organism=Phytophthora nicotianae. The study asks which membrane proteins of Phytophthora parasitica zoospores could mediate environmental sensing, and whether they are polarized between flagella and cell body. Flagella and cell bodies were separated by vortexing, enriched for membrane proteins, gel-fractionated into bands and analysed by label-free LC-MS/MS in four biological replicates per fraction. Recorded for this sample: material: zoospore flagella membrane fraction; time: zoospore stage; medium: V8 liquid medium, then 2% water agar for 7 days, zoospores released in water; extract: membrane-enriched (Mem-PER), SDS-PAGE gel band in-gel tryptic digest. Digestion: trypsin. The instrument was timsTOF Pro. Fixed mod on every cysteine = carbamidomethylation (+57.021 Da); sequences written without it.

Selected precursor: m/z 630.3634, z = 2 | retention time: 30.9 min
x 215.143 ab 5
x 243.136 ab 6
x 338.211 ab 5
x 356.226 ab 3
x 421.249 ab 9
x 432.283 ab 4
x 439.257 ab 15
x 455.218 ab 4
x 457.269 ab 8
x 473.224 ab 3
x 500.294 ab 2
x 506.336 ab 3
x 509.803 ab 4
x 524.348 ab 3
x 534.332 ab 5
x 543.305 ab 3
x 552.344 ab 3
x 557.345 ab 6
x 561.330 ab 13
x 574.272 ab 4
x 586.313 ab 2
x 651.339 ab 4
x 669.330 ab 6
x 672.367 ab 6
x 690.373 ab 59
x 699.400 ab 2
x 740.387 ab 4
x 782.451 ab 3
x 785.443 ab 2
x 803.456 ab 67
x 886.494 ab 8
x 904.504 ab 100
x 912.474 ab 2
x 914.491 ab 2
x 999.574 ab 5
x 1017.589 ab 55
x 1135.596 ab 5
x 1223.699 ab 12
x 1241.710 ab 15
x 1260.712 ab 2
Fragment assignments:
ion	m/z
y8	904.504
y7	803.456
y6	690.373
y9	1017.589
b4-H2O	439.257
y5	561.330
y8-H2O	886.494
b4	457.269
b2	243.136
y6-H2O	672.367
b3-H2O	338.211
y9-H2O	999.574
a2	215.143
y4	432.283
int(TIEE)	473.224
b5-H2O	552.344
y9-H2O²⁺	500.294
y7-H2O	785.443
b6	699.400
Candidate: ELLTIEETIAK, 0.99
Calculated monoisotopic mass: 1258.7020 Da; Explained intensity: 78%; Backbone bonds with an ion: 6 of 10; Protein's organism: Phytophthora nicotianae; Measured neutral mass: 1258.712 Da